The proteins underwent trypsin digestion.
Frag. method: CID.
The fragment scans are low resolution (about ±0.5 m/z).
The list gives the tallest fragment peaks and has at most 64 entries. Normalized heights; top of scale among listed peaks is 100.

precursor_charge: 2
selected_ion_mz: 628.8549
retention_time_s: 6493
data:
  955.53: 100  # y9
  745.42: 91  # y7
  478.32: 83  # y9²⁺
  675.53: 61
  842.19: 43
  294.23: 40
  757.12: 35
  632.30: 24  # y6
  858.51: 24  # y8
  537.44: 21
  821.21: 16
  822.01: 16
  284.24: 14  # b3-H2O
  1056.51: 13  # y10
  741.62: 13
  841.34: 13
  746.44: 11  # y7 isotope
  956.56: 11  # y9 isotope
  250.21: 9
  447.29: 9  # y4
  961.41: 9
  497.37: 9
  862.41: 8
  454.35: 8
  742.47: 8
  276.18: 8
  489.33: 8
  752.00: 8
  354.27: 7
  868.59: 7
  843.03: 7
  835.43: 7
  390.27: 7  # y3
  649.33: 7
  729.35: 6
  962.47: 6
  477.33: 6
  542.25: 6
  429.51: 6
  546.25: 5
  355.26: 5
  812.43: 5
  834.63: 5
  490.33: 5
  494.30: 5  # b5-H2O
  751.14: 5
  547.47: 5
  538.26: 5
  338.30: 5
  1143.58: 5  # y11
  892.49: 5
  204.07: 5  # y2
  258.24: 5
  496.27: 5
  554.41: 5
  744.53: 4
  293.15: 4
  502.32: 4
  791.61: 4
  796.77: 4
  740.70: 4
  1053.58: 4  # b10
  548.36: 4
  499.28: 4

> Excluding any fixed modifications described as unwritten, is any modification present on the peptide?
Nope.

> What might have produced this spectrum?
ISTPILNAGWGK
Probability correct: 99%
Other candidates: none close